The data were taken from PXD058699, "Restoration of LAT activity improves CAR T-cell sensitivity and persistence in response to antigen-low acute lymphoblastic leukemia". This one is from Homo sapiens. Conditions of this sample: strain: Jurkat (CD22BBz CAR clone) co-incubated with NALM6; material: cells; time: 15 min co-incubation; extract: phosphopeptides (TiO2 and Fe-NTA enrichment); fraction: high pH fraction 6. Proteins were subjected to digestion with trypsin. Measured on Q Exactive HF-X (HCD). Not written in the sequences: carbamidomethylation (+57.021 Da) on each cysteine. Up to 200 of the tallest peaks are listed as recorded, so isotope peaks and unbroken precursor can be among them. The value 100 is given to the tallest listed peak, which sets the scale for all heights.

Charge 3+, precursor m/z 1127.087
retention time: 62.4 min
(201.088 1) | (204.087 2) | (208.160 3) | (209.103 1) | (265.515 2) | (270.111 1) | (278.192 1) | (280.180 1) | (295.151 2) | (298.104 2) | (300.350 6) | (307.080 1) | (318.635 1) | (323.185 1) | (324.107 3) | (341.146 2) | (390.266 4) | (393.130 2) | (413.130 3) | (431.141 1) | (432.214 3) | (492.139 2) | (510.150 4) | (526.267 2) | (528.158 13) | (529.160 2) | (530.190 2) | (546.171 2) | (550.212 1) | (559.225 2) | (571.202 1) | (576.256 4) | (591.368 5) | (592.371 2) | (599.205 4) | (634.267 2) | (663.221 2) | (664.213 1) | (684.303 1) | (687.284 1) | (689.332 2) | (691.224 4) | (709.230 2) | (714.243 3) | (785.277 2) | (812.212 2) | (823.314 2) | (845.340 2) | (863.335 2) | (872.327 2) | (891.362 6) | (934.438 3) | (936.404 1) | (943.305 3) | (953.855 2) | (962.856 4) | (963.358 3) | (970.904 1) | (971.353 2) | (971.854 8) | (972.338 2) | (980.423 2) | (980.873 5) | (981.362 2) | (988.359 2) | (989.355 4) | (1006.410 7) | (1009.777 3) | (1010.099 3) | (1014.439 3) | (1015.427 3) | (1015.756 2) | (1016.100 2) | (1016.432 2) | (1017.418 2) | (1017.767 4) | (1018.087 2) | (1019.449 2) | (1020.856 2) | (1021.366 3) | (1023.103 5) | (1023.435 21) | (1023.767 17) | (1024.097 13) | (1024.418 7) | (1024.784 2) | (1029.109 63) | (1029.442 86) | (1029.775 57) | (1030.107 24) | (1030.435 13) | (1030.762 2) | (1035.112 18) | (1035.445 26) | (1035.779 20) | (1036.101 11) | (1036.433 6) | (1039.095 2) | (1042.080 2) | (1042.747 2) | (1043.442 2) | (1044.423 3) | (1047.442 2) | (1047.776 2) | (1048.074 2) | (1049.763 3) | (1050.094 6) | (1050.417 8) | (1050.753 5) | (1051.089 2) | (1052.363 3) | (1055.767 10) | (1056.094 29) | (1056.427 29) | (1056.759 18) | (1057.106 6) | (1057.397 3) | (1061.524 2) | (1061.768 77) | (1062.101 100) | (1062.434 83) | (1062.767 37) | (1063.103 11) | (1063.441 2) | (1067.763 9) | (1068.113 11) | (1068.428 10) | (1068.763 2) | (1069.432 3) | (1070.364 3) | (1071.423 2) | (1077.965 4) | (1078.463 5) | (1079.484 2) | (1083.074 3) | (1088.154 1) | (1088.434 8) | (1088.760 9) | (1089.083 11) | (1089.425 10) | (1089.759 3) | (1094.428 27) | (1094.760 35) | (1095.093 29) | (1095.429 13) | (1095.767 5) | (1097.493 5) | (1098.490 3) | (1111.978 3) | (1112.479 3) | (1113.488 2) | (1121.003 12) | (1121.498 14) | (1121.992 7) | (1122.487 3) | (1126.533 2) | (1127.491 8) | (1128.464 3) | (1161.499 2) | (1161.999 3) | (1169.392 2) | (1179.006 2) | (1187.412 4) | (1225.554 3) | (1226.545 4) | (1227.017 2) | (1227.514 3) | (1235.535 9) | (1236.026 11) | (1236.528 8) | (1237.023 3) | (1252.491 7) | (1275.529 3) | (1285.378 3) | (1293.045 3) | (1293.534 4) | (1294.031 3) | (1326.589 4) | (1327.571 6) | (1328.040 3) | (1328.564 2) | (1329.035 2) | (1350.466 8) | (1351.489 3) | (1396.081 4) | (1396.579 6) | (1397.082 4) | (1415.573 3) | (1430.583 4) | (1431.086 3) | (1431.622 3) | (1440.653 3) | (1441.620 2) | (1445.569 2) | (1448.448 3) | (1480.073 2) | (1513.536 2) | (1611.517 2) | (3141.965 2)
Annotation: {"1094.760": "p-H3PO4^3 13C", "1095.093": "p-H3PO4^3 13C2", "1094.428": "p-H3PO4^3", "1121.498": "y18^2 13C", "1095.429": "p-H3PO4^3 13C3", "1121.003": "y18^2", "1236.026": "y20^2 13C", "1235.535": "y20^2", "1236.528": "y20^2 13C2", "1121.992": "y18^2 13C2", "1396.579": "y23-H3PO4^2 13C", "1327.571": "y22-H3PO4^2", "1097.493": "y9", "1397.082": "y23-H3PO4^2 13C2", "1326.589": "y11", "1396.081": "y23-H3PO4^2", "1226.545": "y20-H2O^2", "599.205": "b9-H3PO4^2", "1293.045": "y21^2", "324.107": "b2", "1112.479": "y18-H2O^2 13C", "1111.978": "y18-H2O^2", "1098.490": "y9 13C", "934.438": "y8", "1225.554": "y10", "1237.023": "y20^2 13C3", "1122.487": "y18^2 13C3", "1227.514": "y20-NH3^2 13C", "1440.653": "y12", "1227.017": "y20-NH3^2", "1079.484": "y9-H2O", "812.212": "b6-H3PO4", "393.130": "b3-H3PO4", "1071.423": "y25^3", "526.267": "y4", "689.332": "y5", "530.190": "b4-H3PO4", "307.080": "b2-NH3"}
First choice: S(+79.97)RS(+79.97)HS(+79.97)DNDRPNCSWNTQYSSAYYTSR (highly likely, 85%)
PTMs: phosphorylation on S1, phosphorylation on S3 and phosphorylation on S5 | Calculated mass: 3378.2224 Da | Matched intensity: 17% | Backbone bonds with an ion: 12 of 25 | Protein's organism: Homo sapiens | Order not shown by the fragments: S3-S5, N7-D8, R9-W14, S19-A21, Y23-R26